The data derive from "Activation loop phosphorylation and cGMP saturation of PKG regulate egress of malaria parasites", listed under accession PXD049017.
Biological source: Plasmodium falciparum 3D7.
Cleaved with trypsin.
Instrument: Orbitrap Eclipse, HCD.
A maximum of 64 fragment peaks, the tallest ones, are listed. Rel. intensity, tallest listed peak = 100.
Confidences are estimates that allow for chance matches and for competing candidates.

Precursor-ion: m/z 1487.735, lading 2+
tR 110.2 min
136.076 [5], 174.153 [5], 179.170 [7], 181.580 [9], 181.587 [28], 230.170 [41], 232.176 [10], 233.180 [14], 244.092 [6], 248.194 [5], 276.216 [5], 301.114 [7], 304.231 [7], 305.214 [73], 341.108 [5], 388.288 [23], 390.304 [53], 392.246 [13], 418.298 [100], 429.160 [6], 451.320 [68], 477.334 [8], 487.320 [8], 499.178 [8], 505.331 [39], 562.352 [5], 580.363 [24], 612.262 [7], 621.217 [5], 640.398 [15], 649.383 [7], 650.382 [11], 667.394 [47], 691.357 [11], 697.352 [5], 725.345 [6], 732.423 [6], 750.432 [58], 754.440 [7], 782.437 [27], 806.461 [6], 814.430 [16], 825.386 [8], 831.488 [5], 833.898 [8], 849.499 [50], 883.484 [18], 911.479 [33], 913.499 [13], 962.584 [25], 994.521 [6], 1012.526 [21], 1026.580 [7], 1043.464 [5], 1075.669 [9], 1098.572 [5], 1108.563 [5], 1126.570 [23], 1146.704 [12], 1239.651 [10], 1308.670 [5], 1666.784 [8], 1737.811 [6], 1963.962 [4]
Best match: [TMTpro]-ISYNETNLS[Phospho]ENDALIVM[Oxidation]SEK[TMTpro]
Match confidence: secure
Modified residues: a TMTpro tag on the N-terminus, phosphorylation on S9, oxidation on M17 and a TMTpro tag on K20
Molecular formula: C112[13C]14H207N26[15N]4O47PS
Calculated monoisotopic mass: 2973.4539 Da
Taxon: Plasmodium falciparum
Stretches of unproven order: Y3-N4, S9-L14
Annotation:
136.076 → imm. Y
244.092 → int. NE
301.114 → int. NDA
305.214 → intact tag
390.304 → a1
418.298 → b1
451.320 → y1
477.334 → a2
487.320 → b2-H2O
505.331 → b2
562.352 → y2-H2O
580.363 → y2
640.398 → a3
649.383 → y3-H2O
650.382 → b3-H2O
667.394 → y3
750.432 → y4-CH4SO
754.440 → a4
782.437 → b4
814.430 → y4
849.499 → y5-CH4SO
883.484 → a5
911.479 → b5
913.499 → y5
962.584 → y6-CH4SO
994.521 → b6-H2O
1012.526 → b6
1026.580 → y6
1075.669 → y7-CH4SO
1098.572 → a7
1108.563 → b7-H2O
1126.570 → b7
1146.704 → y8-CH4SO
1239.651 → b8
1308.670 → b9-H3PO4
1666.784 → b12-H3PO4
1737.811 → b13-H3PO4